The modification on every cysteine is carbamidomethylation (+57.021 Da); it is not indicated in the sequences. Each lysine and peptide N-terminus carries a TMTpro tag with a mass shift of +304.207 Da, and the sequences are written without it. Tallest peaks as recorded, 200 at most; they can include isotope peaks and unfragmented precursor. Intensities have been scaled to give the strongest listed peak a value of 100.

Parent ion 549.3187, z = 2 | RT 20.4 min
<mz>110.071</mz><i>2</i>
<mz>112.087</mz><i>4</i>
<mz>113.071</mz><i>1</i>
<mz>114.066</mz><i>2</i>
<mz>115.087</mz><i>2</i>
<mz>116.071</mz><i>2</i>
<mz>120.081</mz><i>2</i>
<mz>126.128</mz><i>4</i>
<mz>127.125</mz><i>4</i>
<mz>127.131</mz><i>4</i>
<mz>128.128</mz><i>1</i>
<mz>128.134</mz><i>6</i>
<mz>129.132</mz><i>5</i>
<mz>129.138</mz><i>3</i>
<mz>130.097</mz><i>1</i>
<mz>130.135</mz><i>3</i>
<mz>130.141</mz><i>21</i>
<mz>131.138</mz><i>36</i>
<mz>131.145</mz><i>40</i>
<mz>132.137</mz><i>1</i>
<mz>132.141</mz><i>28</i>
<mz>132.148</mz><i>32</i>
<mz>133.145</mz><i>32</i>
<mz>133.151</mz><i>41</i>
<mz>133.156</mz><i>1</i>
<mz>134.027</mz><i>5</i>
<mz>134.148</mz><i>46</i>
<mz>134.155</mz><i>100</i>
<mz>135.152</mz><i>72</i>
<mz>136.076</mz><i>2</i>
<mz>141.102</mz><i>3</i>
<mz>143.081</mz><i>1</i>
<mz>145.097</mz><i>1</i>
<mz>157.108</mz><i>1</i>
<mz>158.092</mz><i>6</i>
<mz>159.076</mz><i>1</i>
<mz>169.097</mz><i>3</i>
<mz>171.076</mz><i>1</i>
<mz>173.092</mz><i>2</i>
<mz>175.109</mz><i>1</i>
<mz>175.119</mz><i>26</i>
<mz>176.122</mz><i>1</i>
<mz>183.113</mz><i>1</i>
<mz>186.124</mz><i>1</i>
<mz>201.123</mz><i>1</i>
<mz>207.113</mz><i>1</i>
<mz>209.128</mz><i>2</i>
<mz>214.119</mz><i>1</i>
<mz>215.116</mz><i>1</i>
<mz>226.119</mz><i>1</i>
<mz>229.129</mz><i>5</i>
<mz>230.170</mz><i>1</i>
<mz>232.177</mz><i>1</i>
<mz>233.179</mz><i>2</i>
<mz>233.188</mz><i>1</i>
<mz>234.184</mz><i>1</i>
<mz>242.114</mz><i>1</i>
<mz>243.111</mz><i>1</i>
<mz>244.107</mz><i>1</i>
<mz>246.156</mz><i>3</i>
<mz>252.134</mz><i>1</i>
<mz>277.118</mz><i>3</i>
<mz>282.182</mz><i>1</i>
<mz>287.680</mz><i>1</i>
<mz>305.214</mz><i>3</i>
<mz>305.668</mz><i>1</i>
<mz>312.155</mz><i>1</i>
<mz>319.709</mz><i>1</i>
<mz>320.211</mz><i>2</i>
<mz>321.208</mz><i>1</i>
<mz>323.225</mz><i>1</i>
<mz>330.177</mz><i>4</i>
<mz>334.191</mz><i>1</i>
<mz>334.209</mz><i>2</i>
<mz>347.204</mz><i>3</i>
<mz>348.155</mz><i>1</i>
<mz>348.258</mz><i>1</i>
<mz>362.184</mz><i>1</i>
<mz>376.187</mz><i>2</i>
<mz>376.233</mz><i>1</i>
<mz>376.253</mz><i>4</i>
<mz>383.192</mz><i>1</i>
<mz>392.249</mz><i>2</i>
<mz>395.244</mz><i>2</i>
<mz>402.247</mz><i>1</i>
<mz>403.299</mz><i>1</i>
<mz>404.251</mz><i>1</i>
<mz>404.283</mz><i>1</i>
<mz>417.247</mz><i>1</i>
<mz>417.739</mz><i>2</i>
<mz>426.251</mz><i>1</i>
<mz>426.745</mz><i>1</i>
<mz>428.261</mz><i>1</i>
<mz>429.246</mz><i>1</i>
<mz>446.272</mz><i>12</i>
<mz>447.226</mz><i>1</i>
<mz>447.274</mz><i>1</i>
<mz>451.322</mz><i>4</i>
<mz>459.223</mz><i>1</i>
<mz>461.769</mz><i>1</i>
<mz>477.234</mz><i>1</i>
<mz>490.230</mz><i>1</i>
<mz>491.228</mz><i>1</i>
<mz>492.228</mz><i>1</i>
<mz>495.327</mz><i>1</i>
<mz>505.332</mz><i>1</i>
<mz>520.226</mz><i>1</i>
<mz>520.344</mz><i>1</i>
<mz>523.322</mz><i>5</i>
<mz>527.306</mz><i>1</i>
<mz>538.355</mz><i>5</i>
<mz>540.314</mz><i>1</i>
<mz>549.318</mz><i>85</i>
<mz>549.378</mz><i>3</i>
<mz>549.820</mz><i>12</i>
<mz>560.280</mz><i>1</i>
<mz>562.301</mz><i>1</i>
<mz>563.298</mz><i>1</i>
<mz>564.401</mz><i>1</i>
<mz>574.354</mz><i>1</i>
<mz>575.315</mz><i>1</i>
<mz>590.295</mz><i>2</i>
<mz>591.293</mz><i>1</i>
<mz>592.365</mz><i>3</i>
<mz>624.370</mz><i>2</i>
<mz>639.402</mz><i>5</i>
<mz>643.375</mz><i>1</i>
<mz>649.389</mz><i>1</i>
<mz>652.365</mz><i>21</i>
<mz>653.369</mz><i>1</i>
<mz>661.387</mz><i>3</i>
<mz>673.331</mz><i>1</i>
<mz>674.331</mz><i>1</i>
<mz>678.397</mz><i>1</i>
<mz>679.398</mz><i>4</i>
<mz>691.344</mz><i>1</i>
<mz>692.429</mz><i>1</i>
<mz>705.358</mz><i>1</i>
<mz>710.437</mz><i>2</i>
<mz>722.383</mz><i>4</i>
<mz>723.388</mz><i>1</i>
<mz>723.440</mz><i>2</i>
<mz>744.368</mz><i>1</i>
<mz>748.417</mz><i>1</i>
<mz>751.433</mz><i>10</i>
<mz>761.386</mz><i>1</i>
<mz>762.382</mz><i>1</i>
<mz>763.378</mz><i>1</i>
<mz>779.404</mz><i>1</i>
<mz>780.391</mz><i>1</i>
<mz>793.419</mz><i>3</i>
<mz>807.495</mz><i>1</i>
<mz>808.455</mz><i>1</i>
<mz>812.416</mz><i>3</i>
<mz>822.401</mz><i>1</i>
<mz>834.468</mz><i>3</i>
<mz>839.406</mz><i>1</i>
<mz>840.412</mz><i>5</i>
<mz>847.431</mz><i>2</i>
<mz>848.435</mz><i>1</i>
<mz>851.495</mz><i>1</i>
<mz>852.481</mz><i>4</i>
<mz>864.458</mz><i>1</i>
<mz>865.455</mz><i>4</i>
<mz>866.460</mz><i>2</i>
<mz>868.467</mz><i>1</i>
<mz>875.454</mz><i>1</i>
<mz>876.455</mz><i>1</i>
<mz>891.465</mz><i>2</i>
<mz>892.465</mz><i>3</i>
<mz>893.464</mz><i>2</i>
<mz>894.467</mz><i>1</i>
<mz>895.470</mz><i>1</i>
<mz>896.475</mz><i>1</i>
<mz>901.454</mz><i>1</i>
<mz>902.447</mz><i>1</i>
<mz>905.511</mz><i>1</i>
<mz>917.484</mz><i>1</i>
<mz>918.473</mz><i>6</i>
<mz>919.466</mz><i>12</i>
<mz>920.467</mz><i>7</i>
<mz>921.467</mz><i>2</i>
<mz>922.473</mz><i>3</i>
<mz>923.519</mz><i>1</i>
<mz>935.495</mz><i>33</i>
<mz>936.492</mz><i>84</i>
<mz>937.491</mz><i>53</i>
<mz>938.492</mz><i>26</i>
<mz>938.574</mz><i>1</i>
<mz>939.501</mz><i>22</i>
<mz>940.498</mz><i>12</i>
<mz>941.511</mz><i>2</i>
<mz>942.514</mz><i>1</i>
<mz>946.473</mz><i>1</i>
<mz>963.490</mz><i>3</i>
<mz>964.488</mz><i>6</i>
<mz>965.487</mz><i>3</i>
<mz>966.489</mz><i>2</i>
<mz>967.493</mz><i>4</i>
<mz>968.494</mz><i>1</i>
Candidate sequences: {"AFEVTAR": "99%"}
Formula: C43[13C]7H81N11[15N]2O14
Calculated mass: 1096.6201 Da
Cleavages seen: 6 of 6
Taxon: Mus musculus
Order not shown by the fragments: none
What each peak is:
112.087: imm(R-NH3)
120.081: imm(F)
126.128: tag reporter
127.125: tag reporter
127.131: tag reporter
128.128: tag reporter
128.134: tag reporter
129.132: tag reporter
129.138: tag reporter
130.135: tag reporter
130.141: tag reporter
131.138: tag reporter
131.145: tag reporter
132.137: tag reporter
132.141: tag reporter
132.148: tag reporter
133.145: tag reporter
133.151: tag reporter
133.156: tag reporter
134.148: tag reporter
134.155: tag reporter
135.152: tag reporter
157.108: y1-H2O
158.092: y1-NH3
175.119: y1
176.122: y1 13C
229.129: y2-NH3
246.156: y2
305.214: tag ion
330.177: y3-NH3
347.204: y3
348.258: a1
376.187: int(FEV)
376.253: b1
428.261: y4-H2O
429.246: y4-NH3
446.272: y4
447.274: y4 13C
477.234: int(FEVT)
495.327: a2
523.322: b2
540.314: precursor-H2O^2
549.318: precursor^2
549.820: precursor^2 13C
575.315: y5
624.370: a3
652.365: b3
653.369: b3 13C
705.358: y6-NH3
722.383: y6
723.388: y6 13C
723.440: a4
751.433: b4
834.468: b5-H2O
852.481: b5
905.511: b6-H2O
923.519: b6

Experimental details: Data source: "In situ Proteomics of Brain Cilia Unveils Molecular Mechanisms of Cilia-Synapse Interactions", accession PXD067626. The sample derives from Mus musculus. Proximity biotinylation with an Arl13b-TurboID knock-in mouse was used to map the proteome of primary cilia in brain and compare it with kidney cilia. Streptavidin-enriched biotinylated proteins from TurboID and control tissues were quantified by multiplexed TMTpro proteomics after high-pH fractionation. The sample: extract: streptavidin-enriched biotinylated proteins; fraction: fraction 5. Proteolytic enzyme: trypsin. The fragmentation method was HCD.